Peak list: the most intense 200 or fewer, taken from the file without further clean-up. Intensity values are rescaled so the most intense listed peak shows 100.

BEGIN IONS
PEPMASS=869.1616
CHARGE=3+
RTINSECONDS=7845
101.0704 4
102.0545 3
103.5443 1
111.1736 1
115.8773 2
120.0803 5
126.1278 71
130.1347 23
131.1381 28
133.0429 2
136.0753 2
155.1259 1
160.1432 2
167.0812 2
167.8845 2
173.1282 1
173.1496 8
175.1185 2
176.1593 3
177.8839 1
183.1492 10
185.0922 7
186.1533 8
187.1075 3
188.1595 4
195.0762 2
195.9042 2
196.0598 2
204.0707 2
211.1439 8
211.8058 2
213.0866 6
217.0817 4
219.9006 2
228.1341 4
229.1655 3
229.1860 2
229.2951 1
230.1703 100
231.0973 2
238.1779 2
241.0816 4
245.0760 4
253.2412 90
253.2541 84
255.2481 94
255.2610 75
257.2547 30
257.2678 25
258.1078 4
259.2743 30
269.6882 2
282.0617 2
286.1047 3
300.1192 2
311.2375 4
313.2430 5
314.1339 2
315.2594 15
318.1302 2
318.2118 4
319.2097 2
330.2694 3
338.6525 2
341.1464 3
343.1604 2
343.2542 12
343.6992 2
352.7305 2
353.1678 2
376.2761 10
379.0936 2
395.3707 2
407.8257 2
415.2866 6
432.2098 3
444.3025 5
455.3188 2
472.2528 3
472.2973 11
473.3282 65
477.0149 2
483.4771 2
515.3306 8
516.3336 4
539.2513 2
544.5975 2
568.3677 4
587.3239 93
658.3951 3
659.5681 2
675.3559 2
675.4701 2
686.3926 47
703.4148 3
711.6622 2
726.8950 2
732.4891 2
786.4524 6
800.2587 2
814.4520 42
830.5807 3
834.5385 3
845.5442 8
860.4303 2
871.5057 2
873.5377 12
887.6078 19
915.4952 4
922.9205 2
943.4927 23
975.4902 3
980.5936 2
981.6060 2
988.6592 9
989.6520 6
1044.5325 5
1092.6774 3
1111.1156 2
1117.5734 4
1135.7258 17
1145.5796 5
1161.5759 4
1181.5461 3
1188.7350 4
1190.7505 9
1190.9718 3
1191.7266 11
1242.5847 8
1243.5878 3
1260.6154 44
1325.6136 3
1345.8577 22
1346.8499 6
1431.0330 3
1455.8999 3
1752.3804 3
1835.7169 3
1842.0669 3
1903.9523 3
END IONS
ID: [+229.1629]-LEDVQETTDPLFTGK[+229.1629]PK[+229.1629]
Confidence: 99%
PTMs: a TMT 6/10/11-plex tag on the N-terminus, a TMT 6/10/11-plex tag on K15 and a TMT 6/10/11-plex tag on K17
Theoretical neutral mass: 2604.4619 Da
Cleavages seen: 15 of 16
From protein: Transmembrane protein 214 (MGAL_10B007178, A0A8B6EA93)
Protein positions: 146-162
Organism: Mytilus galloprovincialis
Observed mass: 2604.463 Da
Residues whose order the peaks leave open: P10-L11
Annotation: imm. Q at 101.0704 | imm. E at 102.0545 | imm. F at 120.0803 | reporter ion at 126.1278 | reporter ion at 130.1347 | reporter ion at 131.1381 | tag ion at 230.1703 | int(TTD-H2O) at 300.1192 | int(TDP) at 314.1339 | a1 at 315.2594 | int(TTD) at 318.1302 | int(DVQ) at 343.1604 | b1 at 343.2542 | y1 at 376.2761 | y4^2 at 444.3025 | y2-H2O at 455.3188 | b2 at 472.2973 | y2 at 473.3282 | int(TGK[+229.1629]) at 516.3336 | y6^2 at 568.3677 | b3 at 587.3239 | a4 at 658.3951 | b4 at 686.3926 | a5 at 786.4524 | b5 at 814.4520 | y3 at 830.5807 | int(PLFTGK[+229.1629]) at 873.5377 | y4 at 887.6078 | a6 at 915.4952 | b6 at 943.4927 | y5 at 988.6592 | b7 at 1044.5325 | y6 at 1135.7258 | b8 at 1145.5796 | b9 at 1260.6154 | y8 at 1345.8577 | y8 isotope at 1346.8499

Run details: organism=Mytilus galloprovincialis. Sample conditions: material: oocytes; multiplexed conditions: seawater control, DMSO 1.5 M, ethylene glycol 1.5 M, each cryoprotectant with flash freezing or monitored slow freezing; fraction: 4. Digestion protease: trypsin. Which instrument? LTQ Orbitrap Elite.